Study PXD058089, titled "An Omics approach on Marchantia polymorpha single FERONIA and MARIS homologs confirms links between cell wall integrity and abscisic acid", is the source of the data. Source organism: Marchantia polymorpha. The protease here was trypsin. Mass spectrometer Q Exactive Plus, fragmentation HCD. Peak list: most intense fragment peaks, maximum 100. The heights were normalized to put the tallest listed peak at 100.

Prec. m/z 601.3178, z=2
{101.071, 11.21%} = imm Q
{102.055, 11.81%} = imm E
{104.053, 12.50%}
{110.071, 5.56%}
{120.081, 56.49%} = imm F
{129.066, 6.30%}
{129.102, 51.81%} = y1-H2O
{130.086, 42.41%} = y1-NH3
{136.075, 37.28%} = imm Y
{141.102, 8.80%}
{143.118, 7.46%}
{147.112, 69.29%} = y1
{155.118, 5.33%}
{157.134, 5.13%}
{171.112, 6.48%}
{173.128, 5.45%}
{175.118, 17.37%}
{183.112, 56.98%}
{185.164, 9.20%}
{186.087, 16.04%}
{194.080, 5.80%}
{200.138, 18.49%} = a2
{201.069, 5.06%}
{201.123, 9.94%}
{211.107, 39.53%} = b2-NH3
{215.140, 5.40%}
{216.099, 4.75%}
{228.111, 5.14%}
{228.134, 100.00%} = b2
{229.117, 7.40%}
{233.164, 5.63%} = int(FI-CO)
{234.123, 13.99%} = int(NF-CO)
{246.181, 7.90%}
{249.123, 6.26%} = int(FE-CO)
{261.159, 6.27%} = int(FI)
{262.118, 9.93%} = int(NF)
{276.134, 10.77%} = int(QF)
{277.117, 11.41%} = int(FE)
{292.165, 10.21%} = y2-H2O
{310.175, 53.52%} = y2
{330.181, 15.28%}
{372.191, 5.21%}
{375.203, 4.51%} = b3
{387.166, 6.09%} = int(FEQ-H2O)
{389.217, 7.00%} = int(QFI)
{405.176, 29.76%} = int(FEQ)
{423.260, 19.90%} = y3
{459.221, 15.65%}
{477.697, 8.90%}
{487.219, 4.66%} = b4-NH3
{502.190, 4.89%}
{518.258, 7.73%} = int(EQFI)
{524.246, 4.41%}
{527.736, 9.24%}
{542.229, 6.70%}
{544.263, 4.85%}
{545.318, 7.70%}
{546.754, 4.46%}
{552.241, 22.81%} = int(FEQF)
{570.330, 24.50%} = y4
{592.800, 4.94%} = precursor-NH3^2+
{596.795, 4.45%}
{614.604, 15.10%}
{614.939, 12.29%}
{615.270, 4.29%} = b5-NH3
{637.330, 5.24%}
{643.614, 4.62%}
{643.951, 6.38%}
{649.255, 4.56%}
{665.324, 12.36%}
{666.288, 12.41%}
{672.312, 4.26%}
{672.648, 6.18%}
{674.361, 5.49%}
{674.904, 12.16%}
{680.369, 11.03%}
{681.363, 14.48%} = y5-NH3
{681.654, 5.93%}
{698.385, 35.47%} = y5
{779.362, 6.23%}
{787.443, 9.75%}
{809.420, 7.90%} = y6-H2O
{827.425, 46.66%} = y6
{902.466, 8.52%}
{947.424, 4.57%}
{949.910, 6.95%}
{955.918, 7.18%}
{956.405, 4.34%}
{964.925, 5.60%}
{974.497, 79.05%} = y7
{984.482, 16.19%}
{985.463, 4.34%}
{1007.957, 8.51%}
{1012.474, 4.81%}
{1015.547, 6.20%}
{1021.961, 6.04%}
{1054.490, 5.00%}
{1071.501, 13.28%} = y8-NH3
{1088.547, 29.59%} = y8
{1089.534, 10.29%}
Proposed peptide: LNFEQFIYK [99%]
Modified residues: none
Monoisotopic mass: 1200.6179 Da
Bond coverage: 8 of 8